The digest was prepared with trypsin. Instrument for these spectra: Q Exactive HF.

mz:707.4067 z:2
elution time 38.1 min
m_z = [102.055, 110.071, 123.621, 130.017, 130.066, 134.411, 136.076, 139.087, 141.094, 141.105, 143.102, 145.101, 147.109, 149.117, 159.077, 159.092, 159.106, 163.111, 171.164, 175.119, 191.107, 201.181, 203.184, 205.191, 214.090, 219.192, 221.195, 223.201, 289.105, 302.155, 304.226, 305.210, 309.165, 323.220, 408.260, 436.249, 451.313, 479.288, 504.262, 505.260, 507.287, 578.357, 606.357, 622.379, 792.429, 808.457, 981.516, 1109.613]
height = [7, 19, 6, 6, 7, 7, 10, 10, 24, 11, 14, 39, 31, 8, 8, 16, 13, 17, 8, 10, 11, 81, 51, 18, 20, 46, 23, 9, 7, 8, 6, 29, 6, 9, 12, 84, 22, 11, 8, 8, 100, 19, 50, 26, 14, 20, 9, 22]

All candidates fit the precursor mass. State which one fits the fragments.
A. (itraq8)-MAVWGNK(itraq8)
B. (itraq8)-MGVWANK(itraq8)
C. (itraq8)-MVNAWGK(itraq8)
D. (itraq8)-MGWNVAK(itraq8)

A, namely (itraq8)-MAVWGNK(itraq8). Matched fragment ions of the b and y series: 7 for A, 2 for B, 2 for C and 2 for D.

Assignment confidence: 95%
Matched peaks: 159.092 imm(W), 305.210 whole tag, 408.260 a1, 436.249 b1, 451.313 y1, 479.288 a2, 507.287 b2, 578.357 a3, 606.357 b3, 622.379 y3, 792.429 b4, 808.457 y4